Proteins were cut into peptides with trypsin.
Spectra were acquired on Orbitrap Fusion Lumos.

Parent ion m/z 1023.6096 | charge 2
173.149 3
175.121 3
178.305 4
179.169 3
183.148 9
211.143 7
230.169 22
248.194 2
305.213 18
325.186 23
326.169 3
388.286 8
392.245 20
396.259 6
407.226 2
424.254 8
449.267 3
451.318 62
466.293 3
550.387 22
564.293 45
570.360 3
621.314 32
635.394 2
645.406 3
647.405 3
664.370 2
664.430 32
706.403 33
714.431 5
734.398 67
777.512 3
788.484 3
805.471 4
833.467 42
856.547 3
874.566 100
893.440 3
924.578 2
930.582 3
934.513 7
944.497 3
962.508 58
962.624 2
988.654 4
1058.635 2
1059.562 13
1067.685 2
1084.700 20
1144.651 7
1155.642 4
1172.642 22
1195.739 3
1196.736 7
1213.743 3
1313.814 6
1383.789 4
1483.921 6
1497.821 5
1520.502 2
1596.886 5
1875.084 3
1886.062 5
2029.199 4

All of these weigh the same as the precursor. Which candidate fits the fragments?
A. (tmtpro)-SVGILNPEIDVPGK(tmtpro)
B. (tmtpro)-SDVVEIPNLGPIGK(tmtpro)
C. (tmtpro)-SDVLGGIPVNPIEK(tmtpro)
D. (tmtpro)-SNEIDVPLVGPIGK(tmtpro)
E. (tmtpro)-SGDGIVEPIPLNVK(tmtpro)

Select E ((tmtpro)-SGDGIVEPIPLNVK(tmtpro)).

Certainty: 99%
Assignments: 451.318 -> y1 | 550.387 -> y2 | 664.430 -> y3 | 777.512 -> y4 | 874.566 -> y5 | 1084.700 -> y7 | 1213.743 -> y8 | 392.245 -> b1 | 449.267 -> b2 | 564.293 -> b3 | 621.314 -> b4 | 734.398 -> b5 | 833.467 -> b6 | 962.508 -> b7 | 1059.562 -> b8 | 1172.642 -> b9 | 647.405 -> y3-17 | 1195.739 -> y8-18 | 944.497 -> b7-18 | 706.403 -> a5 | 805.471 -> a6 | 934.513 -> a7 | 1144.651 -> a9 | 183.148 -> internal PI-28 | 211.143 -> internal PI | 325.186 -> internal PLN | 326.169 -> internal VEP | 424.254 -> internal PLNV | 305.213 -> whole tag